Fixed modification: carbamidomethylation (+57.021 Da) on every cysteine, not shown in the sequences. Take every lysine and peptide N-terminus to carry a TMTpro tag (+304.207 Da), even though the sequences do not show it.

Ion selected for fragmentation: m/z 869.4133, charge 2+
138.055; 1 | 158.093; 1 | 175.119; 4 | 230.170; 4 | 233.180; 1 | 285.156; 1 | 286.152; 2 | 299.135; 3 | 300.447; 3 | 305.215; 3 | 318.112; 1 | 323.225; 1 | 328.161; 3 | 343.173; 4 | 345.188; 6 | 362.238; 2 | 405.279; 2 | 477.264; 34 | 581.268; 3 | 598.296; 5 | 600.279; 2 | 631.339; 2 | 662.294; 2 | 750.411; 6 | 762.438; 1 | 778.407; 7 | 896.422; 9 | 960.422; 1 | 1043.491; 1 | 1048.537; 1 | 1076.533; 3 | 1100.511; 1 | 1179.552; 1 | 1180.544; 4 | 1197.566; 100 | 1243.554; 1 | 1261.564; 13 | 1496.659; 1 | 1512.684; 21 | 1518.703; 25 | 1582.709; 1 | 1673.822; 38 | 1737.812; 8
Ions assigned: y12-64 at 1197.566; b2 at 477.264; y12 at 1261.564; y9-64 at 896.422; p at 1737.812; b5 at 778.407; a5 at 750.411; y3 at 345.188; y6-64 at 598.296; y1 at 175.119; b8 at 1076.533; int(P(+15.99)GQ) at 299.135; y3-17 at 328.161; intact tag at 305.215; b4 at 631.339; int(PGFP(+15.99)GQ) at 600.279; b1 at 362.238; y6 at 662.294; y9 at 960.422; int(P(+15.99)GM(+15.99)) at 318.112; y1-17 at 158.093; a8 at 1048.537; y10-64 at 1043.491; y11-64 at 1100.511
Candidate: GDPGFP(+15.99)GQP(+15.99)GM(+15.99)P(+15.99)GR
Estimated probability: 0.70

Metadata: Sampled organism(s): Homo sapiens. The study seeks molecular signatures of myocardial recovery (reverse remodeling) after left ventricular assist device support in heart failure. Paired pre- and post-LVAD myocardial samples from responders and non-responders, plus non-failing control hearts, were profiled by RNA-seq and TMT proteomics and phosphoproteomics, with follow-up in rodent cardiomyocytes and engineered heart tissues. Proteins were subjected to digestion with trypsin. MS instrument: Q Exactive HF-X. Processing: isotope clusters collapsed and converted to charge 1; other peaks left as measured.